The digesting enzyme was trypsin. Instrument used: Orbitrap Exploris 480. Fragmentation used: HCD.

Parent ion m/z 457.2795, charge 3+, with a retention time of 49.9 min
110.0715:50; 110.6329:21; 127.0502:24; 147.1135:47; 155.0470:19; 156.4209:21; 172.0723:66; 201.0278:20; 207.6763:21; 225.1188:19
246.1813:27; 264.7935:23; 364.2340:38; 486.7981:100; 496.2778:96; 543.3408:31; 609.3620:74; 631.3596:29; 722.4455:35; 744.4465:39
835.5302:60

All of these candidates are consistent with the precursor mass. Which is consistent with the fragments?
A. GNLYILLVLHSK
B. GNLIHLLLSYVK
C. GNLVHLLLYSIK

Choice B, GNLIHLLLSYVK. For the b and y ions, the match counts are 3 for A, 9 for B and 3 for C.

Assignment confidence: 0.99
Fragment ions: {"y1": 147.1135, "y2": 246.1813, "y4": 496.2778, "y5": 609.3620, "y6": 722.4455, "y7": 835.5302, "y8²⁺": 486.7981, "y9²⁺": 543.3408, "b2": 172.0723, "b2-NH3": 155.0470, "b6-NH3": 631.3596, "b7-NH3": 744.4465, "internal LIH": 364.2340, "imm H": 110.0715}